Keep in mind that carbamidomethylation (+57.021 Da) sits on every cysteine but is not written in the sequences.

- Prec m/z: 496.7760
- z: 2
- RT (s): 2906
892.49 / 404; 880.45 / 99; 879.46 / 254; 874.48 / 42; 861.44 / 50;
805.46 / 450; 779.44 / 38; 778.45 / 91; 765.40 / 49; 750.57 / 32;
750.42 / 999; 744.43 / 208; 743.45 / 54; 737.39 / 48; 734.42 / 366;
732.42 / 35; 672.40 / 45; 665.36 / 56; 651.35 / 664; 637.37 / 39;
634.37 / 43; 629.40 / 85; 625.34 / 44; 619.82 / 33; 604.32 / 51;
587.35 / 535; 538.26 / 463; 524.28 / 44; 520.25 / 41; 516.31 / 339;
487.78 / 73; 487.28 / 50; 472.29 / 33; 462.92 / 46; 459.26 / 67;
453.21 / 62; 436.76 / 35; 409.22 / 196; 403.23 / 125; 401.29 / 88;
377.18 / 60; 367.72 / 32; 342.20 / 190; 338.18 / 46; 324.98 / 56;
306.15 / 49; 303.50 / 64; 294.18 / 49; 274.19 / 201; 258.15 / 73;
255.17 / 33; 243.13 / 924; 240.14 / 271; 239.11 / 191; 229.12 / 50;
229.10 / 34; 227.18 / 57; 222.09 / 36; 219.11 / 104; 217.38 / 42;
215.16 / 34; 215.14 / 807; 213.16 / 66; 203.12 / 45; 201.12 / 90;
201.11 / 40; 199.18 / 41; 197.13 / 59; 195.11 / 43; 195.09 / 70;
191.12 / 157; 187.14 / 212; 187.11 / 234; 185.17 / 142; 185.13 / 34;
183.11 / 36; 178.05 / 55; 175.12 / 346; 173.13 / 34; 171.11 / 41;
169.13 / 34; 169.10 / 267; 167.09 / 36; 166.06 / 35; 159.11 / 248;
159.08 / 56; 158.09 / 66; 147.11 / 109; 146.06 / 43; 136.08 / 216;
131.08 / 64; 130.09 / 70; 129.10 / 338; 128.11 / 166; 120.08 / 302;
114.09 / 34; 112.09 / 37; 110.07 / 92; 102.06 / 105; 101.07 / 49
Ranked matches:
1. LEVIESFR (near certain)
Formula: C45H73N11O14
Matched intensity: 39%
Backbone bonds with an ion: 6 of 7
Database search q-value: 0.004
Observed mass: 991.537 Da
Fragment ions:
immonium E 102.06
immonium R-NH3 112.09
immonium F 120.08
y1-NH3 158.09
y1 175.12
a2 215.14
b2 243.13
b3 342.20
y3 409.22
y4-H2O 520.25
y4 538.26
y5 651.35
y6 750.42
y7-H2O 861.44
y7 879.46

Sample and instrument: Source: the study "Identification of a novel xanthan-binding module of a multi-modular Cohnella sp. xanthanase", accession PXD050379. Origin (species): Cohnella sp. The peptides come from proteins digested with trypsin. Run on Q Exactive HF, fragmented with HCD.